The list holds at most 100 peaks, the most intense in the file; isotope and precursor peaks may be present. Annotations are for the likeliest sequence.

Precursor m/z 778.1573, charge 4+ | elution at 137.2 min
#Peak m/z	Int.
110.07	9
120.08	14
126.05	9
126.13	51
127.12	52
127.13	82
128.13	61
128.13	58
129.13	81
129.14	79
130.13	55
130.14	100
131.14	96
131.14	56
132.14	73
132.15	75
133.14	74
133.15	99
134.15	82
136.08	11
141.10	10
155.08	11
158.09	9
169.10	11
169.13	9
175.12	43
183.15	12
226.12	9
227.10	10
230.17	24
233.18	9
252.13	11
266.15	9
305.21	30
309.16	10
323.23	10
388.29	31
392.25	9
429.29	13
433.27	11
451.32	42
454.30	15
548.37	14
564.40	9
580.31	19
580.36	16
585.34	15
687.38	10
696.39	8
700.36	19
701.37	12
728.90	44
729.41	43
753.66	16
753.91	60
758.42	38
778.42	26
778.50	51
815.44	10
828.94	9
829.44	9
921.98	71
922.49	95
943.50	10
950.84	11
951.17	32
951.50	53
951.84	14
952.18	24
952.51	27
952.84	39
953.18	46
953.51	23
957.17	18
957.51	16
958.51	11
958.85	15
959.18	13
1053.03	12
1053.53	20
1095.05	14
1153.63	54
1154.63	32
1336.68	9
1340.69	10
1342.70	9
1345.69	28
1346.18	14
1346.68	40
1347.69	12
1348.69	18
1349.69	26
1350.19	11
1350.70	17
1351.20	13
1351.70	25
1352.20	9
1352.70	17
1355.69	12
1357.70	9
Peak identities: immonium F (120.08) | reporter (126.13) | reporter (127.12) | reporter (127.13) | reporter (128.13) | reporter (128.13) | reporter (129.13) | reporter (129.14) | reporter (130.13) | reporter (130.14) | reporter (131.14) | reporter (131.14) | reporter (132.14) | reporter (132.15) | reporter (133.14) | reporter (133.15) | reporter (134.15) | y1-NH3 (158.09) | y1 (175.12) | y4(2+) (252.13) | whole tag (305.21) | b1 (392.25) | b3-H3PO4(2+) (454.30) | b5-H3PO4(2+) (585.34) | y6 (687.38) | y12(2+) (728.90) | y12(2+) isotope (729.41) | parent-H3PO4(4+) (753.66) | y7 (815.44) | y14(2+) (828.94) | y14(2+) isotope (829.44) | y15(2+) (921.98) | y15(2+) isotope (922.49) | y8 (943.50) | y17(2+) (1053.03) | y17(2+) isotope (1053.53) | y10 (1153.63) | y10 isotope (1154.63)
Candidates, best first:
1. [+304.2071]-SK[+304.2071]T[+79.9663]FDWAEFRPIQQALAQER - very strong, 98%
Precursor mass error: -1.4 ppm | Explained intensity: 60% | From protein: Myosin phosphatase Rho-interacting protein (MPRIP, Q6WCQ1) | Location: 540-559 | Organism: Homo sapiens | Observed mass: 3108.600 Da | Order not fixed by the main ion series: K2-T3, F4-D5, A7-E8, F9-R10, P11-I12, A15-L16, A17-E19

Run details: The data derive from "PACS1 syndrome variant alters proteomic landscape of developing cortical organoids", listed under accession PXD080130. Species sampled: Homo sapiens. Sample conditions: material: cortical organoids. The peptides come from proteins digested with trypsin. These are HCD spectra acquired on Orbitrap Fusion Lumos.